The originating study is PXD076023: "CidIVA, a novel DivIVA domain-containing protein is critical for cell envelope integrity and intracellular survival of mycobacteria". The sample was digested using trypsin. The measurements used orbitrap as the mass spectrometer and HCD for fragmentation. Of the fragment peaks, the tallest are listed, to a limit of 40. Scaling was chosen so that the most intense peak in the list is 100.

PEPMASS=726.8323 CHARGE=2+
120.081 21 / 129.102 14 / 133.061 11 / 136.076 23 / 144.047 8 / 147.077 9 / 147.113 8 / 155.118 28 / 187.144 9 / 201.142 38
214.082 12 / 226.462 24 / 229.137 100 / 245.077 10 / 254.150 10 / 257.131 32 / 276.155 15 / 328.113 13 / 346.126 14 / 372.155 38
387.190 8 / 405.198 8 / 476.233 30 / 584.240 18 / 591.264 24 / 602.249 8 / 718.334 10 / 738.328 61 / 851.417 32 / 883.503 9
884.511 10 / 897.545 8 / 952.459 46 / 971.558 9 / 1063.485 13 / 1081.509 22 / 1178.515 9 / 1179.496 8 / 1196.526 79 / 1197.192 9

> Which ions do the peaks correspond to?
147.113 y1 | 276.155 y2 | 405.198 y3 | 476.233 y4 | 591.264 y5 | 738.328 y6 | 851.417 y7 | 602.249 b5 | 129.102 y1-H2O | 387.190 y3-H2O | 584.240 b5-H2O | 120.081 imm(F)

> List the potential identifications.
[Acetyl]-MIDEALFDAEEK
Confidence: 0.99
Other candidates: none

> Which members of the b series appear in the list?
b5.

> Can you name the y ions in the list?
y1, y2, y3, y4, y5, y6 and y7.